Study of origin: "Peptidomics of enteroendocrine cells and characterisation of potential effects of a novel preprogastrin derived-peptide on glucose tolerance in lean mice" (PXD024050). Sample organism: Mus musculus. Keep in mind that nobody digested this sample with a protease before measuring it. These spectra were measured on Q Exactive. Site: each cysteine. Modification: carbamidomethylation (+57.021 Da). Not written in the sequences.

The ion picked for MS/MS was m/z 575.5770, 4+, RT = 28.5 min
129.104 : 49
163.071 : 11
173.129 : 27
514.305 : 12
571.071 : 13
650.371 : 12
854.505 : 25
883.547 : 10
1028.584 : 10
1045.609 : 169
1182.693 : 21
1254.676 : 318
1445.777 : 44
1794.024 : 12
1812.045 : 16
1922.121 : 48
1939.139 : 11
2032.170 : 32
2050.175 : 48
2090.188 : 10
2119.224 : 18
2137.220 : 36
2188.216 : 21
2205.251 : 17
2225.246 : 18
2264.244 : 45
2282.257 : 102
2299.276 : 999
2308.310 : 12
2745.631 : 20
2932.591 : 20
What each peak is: y_2 +SG 163.071, y_10 1045.609, y_13 +ERD 1445.777, b_8 854.505, b_11 +ERD 1254.676, b_16 1794.024, b_17 +K 1922.121, b_18 +Q 2050.175, b_19 +S 2137.220, y_10-NH3 1028.584, y_10-H2O++ 514.305, y_20-NH3 2225.246, b_18-H2O 2032.170, b_19-H2O 2119.224, precursor-H2O++++ 571.071, precursor 2299.276
Candidate: GIRLTIAEERDKRLAAKQSSG 0.90
Error: +0.9 ppm
Intensity explained: 82%
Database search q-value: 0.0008
Residues whose order the peaks leave open: G1-E8, E9-D11, K12-A16, S20-G21